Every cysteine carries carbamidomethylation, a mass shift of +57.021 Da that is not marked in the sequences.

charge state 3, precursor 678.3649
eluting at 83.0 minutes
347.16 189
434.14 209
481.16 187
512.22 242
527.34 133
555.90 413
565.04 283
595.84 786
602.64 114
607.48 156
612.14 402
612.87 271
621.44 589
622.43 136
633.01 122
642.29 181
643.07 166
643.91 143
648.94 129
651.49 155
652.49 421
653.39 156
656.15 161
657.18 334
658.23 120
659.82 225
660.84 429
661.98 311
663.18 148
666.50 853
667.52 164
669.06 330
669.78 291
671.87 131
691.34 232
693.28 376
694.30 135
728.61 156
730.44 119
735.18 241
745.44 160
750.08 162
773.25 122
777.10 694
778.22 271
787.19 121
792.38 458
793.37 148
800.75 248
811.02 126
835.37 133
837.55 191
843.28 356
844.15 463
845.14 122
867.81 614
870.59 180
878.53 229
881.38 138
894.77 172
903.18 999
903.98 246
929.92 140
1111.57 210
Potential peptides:
1. LNSQTFPILNIVQMSATR | 0.90
Elemental formula: C89H149N25O27S | Theoretical neutral mass: 2032.0775 Da | Precursor mass error: -2.3 ppm | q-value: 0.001 | Precursor neutral mass: 2032.073 Da | Stretches of unproven order: L1-T5, P7-I11, A16-T17
Ions assigned: y3 +ATR = 347.16; y4 +S = 434.14; y6 +QM = 693.28; y7 +V = 792.38; y12(2+) = 671.87; y13(2+) +F = 745.44; b6 = 691.34; b11(2+) = 621.44; b13(2+) +VQ = 735.18; b15(2+) +MS = 844.15; b17(2+) +AT = 929.92; b10-H2O(2+) = 555.90; b16-H2O(2+) = 870.59; b10(2+) or y5 = 565.04; y6 13C = 694.30; y7 13C = 793.37

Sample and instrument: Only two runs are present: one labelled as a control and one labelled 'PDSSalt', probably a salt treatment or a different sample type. The digesting enzyme was trypsin. The data were collected using CID fragmentation. Fragments were measured at unit resolution, so match them within 0.5 m/z.